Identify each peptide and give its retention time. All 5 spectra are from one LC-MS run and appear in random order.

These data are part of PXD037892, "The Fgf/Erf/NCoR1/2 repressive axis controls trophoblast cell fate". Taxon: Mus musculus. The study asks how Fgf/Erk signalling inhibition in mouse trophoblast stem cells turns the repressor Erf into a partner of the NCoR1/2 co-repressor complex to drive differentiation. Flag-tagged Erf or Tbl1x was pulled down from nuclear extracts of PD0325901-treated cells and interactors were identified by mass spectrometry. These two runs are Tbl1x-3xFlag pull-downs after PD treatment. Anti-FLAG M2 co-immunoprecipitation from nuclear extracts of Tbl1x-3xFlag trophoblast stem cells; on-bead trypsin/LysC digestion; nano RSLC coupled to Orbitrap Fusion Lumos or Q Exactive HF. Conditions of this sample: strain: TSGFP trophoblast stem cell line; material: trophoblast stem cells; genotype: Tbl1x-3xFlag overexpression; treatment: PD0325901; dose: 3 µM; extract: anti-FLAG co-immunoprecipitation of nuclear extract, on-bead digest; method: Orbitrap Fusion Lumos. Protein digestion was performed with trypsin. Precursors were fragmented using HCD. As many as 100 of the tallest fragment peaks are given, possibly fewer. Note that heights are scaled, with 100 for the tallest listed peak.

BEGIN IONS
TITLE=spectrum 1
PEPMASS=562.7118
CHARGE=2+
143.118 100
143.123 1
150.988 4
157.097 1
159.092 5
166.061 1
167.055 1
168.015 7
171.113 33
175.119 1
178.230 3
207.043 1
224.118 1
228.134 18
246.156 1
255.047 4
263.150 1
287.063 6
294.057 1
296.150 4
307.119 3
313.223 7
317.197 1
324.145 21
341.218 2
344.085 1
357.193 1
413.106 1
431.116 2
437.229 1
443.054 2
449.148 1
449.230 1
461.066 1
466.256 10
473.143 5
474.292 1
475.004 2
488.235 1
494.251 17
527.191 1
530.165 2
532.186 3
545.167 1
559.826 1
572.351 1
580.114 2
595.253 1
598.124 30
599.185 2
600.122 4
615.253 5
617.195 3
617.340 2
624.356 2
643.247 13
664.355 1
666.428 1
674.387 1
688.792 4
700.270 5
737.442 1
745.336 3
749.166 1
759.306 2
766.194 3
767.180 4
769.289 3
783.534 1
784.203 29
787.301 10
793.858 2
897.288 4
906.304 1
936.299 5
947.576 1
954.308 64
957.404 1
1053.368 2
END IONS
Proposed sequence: AVGIWHC[Methylthio]GSC[Methylthio] (firm, 99%)
Ion assignments:
168.015 y1
255.047 y2
461.066 y4
598.124 y5
784.203 y6
897.288 y7
449.148 y7++
954.308 y8
1053.368 y9
527.191 y9++
171.113 b2
228.134 b3
341.218 b4
664.355 b6
957.404 b9
294.057 y3-H2O
443.054 y4-H2O
580.114 y5-H2O
766.194 y6-H2O
936.299 y8-H2O
143.118 a2
313.223 a4
157.097 VG internal
287.063 HC[Methylthio] internal
296.150 WH-CO internal
324.145 WH internal
344.085 HC[Methylthio]G internal
357.193 GIW internal
431.116 HC[Methylthio]GS internal
437.229 IWH internal
473.143 WHC[Methylthio] internal
494.251 GIWH internal
530.165 WHC[Methylthio]G internal
159.092 imm(W)
RT: 142.9 min

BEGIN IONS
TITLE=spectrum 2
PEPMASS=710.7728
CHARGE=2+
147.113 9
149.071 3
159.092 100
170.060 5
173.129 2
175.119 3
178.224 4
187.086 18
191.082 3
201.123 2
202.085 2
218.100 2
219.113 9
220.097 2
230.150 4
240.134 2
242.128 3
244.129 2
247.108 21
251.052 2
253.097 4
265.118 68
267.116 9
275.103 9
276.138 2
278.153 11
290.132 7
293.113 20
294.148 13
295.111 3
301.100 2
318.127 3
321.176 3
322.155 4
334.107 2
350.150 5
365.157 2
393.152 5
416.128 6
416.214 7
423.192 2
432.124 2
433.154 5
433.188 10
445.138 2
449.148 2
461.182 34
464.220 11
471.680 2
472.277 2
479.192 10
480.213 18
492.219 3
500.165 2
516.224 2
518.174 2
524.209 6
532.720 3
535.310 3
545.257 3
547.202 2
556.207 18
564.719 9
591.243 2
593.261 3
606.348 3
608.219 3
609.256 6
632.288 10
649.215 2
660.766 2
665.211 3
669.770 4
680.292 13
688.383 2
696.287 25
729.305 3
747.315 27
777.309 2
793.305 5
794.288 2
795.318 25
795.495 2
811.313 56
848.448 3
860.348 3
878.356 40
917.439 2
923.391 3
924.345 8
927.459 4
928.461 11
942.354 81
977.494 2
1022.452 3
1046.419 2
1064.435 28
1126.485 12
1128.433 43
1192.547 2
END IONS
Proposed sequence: EYWMDSEGEM[Oxidation]K (firm, 99%)
Ion assignments:
147.113 y1
294.148 y2
423.192 y3
480.213 y4
609.256 y5
696.287 y6
811.313 y7
942.354 y8
471.680 y8++
1128.433 y9
564.719 y9++
293.113 b2
479.192 b3
230.150 y2-CH4SO
276.138 y2-H2O
416.214 y4-CH4SO
545.257 y5-CH4SO
591.243 y5-H2O
632.288 y6-CH4SO
747.315 y7-CH4SO
793.305 y7-H2O
878.356 y8-CH4SO
924.345 y8-H2O
1064.435 y9-CH4SO
532.720 y9-CH4SO++
556.207 y9-NH3++
275.103 b2-H2O
461.182 b3-H2O
794.288 b6-H2O
265.118 a2
290.132 WM-CO internal
318.127 WM internal
322.155 YW-CO internal
334.107 MDS internal
350.150 YW internal
433.154 WMD internal
159.092 imm(W)
RT: 86.8 min

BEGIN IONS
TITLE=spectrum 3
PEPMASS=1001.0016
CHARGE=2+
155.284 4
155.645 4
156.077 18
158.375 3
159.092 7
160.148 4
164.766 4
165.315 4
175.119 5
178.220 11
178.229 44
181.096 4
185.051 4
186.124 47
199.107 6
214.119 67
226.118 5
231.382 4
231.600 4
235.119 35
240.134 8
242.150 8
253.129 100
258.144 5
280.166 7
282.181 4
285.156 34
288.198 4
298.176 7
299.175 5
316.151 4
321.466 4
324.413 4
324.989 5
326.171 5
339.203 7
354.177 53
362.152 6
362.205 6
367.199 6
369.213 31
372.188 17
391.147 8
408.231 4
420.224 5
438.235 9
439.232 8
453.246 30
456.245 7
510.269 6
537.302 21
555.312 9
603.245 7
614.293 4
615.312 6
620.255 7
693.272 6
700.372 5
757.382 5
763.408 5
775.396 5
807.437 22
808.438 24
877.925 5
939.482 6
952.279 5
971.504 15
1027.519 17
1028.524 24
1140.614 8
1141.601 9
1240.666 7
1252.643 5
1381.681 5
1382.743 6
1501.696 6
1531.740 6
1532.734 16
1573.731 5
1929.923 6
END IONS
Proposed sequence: NVASVC[Methylthio]LQIGYPTVASVPH (firm, 99%)
Ion assignments:
156.077 y1
253.129 y2
439.232 y4
510.269 y5
807.437 y8
1027.519 y10
1140.614 y11
214.119 b2
285.156 b3
372.188 b4
620.255 b6
235.119 y2-H2O
354.177 b4-H2O
453.246 b5-H2O
186.124 a2
181.096 PT-H2O internal
199.107 PT internal
240.134 VAS-H2O internal
242.150 LQ internal
258.144 VAS internal
280.166 PTV-H2O internal
298.176 PTV internal
369.213 PTVA internal
391.147 C[Methylthio]LQ internal
456.245 PTVAS internal
555.312 PTVASV internal
RT: 168.9 min

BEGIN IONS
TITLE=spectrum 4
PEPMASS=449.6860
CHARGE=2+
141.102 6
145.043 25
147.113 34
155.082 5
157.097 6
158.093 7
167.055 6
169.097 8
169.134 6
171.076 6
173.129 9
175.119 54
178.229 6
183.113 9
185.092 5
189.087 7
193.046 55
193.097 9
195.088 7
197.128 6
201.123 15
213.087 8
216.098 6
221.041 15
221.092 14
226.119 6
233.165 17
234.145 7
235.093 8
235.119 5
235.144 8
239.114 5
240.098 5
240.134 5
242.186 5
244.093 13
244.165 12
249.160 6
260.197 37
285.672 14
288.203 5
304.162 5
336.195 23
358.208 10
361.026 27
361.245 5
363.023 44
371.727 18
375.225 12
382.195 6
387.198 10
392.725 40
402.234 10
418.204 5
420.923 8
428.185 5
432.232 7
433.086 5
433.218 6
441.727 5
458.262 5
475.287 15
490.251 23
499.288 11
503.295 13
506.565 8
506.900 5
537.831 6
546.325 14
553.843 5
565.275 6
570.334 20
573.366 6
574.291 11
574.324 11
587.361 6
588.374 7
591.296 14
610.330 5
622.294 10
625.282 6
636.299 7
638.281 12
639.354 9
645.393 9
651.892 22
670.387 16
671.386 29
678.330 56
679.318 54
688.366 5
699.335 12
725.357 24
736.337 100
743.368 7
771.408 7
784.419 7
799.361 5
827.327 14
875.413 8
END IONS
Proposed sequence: AC[Methylthio]STN[Deamidated]DLK (firm, 99%)
Ion assignments:
147.113 y1
260.197 y2
375.225 y3
490.251 y4
591.296 y5
678.330 y6
827.327 y7
221.041 b2
242.186 y2-H2O
193.046 a2
RT: 42.8 min

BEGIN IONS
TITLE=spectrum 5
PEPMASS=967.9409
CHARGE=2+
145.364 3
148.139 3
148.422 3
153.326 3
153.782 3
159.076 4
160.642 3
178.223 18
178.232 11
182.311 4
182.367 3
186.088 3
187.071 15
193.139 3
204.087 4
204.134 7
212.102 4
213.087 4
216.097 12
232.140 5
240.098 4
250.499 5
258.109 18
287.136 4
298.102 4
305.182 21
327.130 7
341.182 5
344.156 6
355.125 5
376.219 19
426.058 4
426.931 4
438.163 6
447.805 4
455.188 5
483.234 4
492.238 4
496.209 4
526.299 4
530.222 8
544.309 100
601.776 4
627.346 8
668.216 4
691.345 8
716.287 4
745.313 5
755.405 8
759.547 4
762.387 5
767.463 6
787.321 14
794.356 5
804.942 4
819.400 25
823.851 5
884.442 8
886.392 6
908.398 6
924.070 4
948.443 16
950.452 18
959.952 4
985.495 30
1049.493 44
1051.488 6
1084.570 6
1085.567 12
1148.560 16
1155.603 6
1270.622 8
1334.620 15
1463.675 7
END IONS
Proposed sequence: N[Deamidated]AASQQDAVTEGAM[Oxidation]PAATGK (good, 95%)
Ion assignments:
204.134 y2
305.182 y3
376.219 y4
544.309 y6
691.345 y7
762.387 y8
819.400 y9
948.443 y10
1049.493 y11
1148.560 y12
1334.620 y14
187.071 b2
258.109 b3
716.287 b7
787.321 b8
886.392 b9
526.299 y6-H2O
627.346 y7-CH4SO
755.405 y9-CH4SO
884.442 y10-CH4SO
985.495 y11-CH4SO
1084.570 y12-CH4SO
1155.603 y13-CH4SO
1270.622 y14-CH4SO
240.098 b3-H2O
327.130 b4-H2O
455.188 b5-H2O
159.076 a2
216.097 SQ internal
287.136 ASQ internal
341.182 PAAT internal
344.156 SQQ internal
RT: 65.6 min